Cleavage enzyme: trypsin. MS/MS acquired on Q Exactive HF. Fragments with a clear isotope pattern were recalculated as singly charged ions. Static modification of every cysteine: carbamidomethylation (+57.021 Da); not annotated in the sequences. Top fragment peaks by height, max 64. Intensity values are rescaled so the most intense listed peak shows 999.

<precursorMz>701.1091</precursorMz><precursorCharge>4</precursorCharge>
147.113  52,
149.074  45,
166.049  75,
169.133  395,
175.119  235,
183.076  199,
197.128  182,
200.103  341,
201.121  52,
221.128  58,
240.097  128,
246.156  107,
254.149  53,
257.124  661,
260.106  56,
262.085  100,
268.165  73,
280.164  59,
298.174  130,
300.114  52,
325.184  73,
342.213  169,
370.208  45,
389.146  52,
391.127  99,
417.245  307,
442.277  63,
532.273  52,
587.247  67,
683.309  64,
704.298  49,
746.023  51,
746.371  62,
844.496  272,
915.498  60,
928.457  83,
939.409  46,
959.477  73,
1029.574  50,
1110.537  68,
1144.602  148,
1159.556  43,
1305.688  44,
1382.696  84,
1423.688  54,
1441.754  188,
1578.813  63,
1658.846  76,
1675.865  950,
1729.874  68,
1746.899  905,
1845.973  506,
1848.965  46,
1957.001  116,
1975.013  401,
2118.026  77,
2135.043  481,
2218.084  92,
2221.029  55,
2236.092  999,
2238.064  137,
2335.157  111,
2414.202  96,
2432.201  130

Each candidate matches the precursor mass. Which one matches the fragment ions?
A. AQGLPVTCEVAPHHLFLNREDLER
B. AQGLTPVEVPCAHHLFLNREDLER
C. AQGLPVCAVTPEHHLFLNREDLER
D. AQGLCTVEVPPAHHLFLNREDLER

A, i.e. AQGLPVTCEVAPHHLFLNREDLER. b and y ions matched to peaks: 16 for A, 10 for B, 12 for C and 10 for D.

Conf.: 99%
Peak assignments:
175.12 y1
417.25 y3
532.27 y4
1441.75 y11
1578.81 y12
1675.87 y13
1746.90 y14
1845.97 y15
1975.01 y16
2135.04 y17
2236.09 y18
2335.16 y19
2432.20 y20
200.10 b2
257.12 b3
370.21 b4
1658.85 y13-NH3
1729.87 y14-NH3
1957.00 y16-H2O
2118.03 y17-NH3
2218.08 y18-H2O
2414.20 y20-H2O
183.08 b2-NH3
240.10 b3-NH3
342.21 a4
169.13 internal PV-CO
197.13 internal PV
201.12 internal VT
262.09 internal TC
268.17 internal GLP
280.16 internal PVT-H2O
298.17 internal PVT
389.15 internal CEV
391.13 internal TCE
587.25 internal PVTCE